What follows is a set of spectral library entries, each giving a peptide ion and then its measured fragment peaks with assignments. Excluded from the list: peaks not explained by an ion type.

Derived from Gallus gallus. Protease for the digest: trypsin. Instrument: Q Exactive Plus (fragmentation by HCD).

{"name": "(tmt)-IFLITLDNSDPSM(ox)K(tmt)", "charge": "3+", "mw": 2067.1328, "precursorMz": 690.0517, "m_z": [603.405,376.275,643.397,230.170,716.486,354.201,707.392,490.322,459.309,610.343,343.254,799.526,315.258,120.081], "int": [100,74,68,67,44,40,38,32,30,28,23,20,12,11], "annotation": ["b3","y1","y4-CH4SO","cleaved tag","b4","y4++","y4","b2","y2-CH4SO","y3","b1","b5-H2O","a1","Imm-F"]}
Certainty: 99%

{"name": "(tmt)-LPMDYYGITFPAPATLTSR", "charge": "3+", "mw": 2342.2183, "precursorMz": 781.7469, "m_z": [913.505,136.075,849.433,686.370,1069.516,120.080,745.417,343.252,1012.493,254.148,1161.618,1060.575,141.101,230.169,169.096,1265.640,373.212,197.128,816.457,648.362,175.118,272.159,577.327,571.345,315.257,896.478,1182.592,984.494,728.387,221.091,270.142,821.436,252.132,344.126,383.225,476.280,215.138,245.126,1154.605,364.205,895.497,363.197,457.257,727.272,1283.649,417.211], "int": [100,74,50,46,42,32,25,22,19,15,14,13,12,11,11,11,10,7,7,6,6,6,5,5,5,4,4,4,4,4,4,4,4,3,3,3,3,3,3,3,3,3,2,2,2,2], "annotation": ["y9","Imm-Y","b5","b4","b7","Imm-F","y7","b1","b6","internal GIT-H2O","y11","y10","internal PA-CO","cleaved tag","internal PA","b9-H2O","y7++","internal IT-H2O","y8","y6","y1","internal GIT","y5","b3","a1","y9-NH3","b8","a6","y7-NH3","internal YG","internal PAT","a5","internal PAT-H2O","internal PMD","internal PATL","y4","internal IT","y2-NH3","a8","y7-H2O++","y9-H2O","y3","y9++","internal PMDYYG","b9","internal TFPA"]}
Certainty: 99%

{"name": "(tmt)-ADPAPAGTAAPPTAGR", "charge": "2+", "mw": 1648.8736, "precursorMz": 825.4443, "m_z": [416.233,1234.651,1066.562,230.170,598.330,584.324,1052.558,581.301,301.206,556.326,981.517,273.212,1349.661,1137.589,898.476,669.366,175.119,1216.638,513.289,816.434,367.196,752.419,296.160,841.457,169.097,910.471,740.404,809.427,963.505,501.274,533.781,1024.557,469.238], "int": [100,90,25,18,16,16,14,13,11,7,7,6,6,5,5,4,4,4,4,3,3,3,3,3,3,2,2,2,2,2,2,2,2], "annotation": ["b2","y14","y12","cleaved tag","y6","b4","b10","y6-NH3","b1","a4","b9","a1","y15","y13","y10","y7","y1","y14-H2O","b3","precursor-H2O++","internal APPT","b6","internal PPT","y9","internal PA","b8","y8","b7","b9-H2O","y5","y12++","a10","internal PAGTAA"]}
Certainty: 99%

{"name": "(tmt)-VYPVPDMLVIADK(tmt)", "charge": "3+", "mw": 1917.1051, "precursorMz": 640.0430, "m_z": [688.421,900.499,562.338,213.086,376.274,675.422,1031.539,491.301,104.053,230.169,344.126,774.494,1144.629,329.237,660.427,185.164,589.350,457.207,213.159,301.244,464.304,1244.698,1243.693,185.092,544.326,197.127], "int": [100,94,81,69,67,66,59,57,36,35,28,21,18,17,11,10,9,7,7,4,4,3,3,3,3,2], "annotation": ["b4","b6","y3","internal PD","y1","y4","b7","y2","Imm-M","cleaved tag","internal PDM","y5","b8","b1","a4","internal LV-CO","b3","internal PDML","internal LV","a1","a2","b9 isotope","b9","internal PD-CO","y3-H2O","internal PV"]}
Certainty: 99%

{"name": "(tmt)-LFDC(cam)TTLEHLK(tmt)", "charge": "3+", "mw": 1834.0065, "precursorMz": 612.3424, "m_z": [376.275,489.359,110.071,230.169,605.347,626.418,313.712,967.473,755.461,866.426,949.464,343.253,1209.598,765.374,133.043,249.096,223.155,267.108,737.447,251.149,673.832,868.539,102.055,120.081,369.231,838.428,380.192,315.259,969.599,939.474,1181.598], "int": [100,99,88,48,45,40,34,25,23,20,20,18,17,17,13,12,9,8,8,7,7,6,6,6,5,5,5,5,5,4,4], "annotation": ["y1","y2","Imm-H","cleaved tag","b3","y3","y3++","b6","y4","b5","b6-H2O","b1","b8","b4","Imm-C(cam)","internal EH-H2O","internal HL-CO","internal EH","y4-H2O","internal HL","b9++","y5","Imm-E","Imm-F","y4-H2O++","a5","internal LEH","a1","y6","a6","a8"]}
Certainty: 99%

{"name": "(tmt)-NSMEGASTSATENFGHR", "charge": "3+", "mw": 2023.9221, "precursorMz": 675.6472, "m_z": [748.347,344.211,819.386,860.399,1018.472,175.119,630.308,230.171,931.433,562.281,691.322,906.412,110.071,759.347,791.387,516.268,369.196,1119.508,888.402,431.245,102.055], "int": [100,70,70,68,62,57,56,50,50,43,43,34,33,30,28,27,26,25,21,19,17], "annotation": ["b5","b1","b6","y7","y9","y1","y5","cleaved tag","y8","b3","b4","b7","Imm-H","y6","a6","y4","y3","y10","b7-H2O","b2","Imm-E"]}
Certainty: 99%